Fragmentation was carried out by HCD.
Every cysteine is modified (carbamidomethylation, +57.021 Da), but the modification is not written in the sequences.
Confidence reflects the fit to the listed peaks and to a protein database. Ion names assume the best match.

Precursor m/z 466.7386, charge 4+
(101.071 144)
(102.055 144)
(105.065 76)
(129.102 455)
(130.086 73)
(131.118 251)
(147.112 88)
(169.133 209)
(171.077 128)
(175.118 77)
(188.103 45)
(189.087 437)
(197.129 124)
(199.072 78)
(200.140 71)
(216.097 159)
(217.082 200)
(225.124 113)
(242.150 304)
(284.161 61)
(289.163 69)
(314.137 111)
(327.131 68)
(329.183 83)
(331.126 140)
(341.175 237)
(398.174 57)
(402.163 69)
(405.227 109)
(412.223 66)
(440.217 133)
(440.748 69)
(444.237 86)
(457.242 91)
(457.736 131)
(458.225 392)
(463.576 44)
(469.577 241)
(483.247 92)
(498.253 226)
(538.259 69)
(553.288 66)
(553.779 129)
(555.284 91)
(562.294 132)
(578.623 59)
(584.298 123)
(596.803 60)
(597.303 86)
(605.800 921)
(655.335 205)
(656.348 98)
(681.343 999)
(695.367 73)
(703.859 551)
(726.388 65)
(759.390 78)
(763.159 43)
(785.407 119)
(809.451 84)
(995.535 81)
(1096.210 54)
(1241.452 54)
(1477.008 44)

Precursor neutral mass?
Neutral mass: 1862.925 Da; formula: (m/z − 1.00728) × 4.

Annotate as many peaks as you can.
175.12: y1, 289.16: y2, 483.25: y4, 584.30: y5, 681.34: y6, 341.18: y6++, 809.45: y7, 405.23: y7++, 440.75: y8++, 498.25: y9++, 562.29: y10++, 605.80: y11++, 655.34: y12++, 703.86: y13++, 469.58: y13+++, 242.15: b2, 329.18: b3, 458.23: b4, 555.28: b5, 553.29: y10-H2O++, 553.78: y10-NH3++, 596.80: y11-H2O++, 759.39: y14-H2O++, 225.12: b2-NH3, 440.22: b4-H2O, 538.26: b5-NH3, 169.13: internal PV-CO, 188.10: internal QS-CO, 189.09: internal SE-CO, 197.13: internal PV, 199.07: internal SE-H2O, 200.14: internal AK, 216.10: internal QS, 217.08: internal SE, 284.16: internal PVS, 314.14: internal SEP, 331.13: internal SQD, 402.16: internal SQDA, 412.22: internal PVSQ, 101.07: imm(Q), 102.06: imm(E), 597.30: y11-H2O++ isotope

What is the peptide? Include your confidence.
  IQSEPVSQDAKPTGHNR (confidence 99%)

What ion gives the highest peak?
Ion y6 is the peak at m/z 681.343: the last 6 residues (PTGHNR), charge 1+.

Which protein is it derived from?
Supervillin (SVIL, O95425), residues 519 to 535.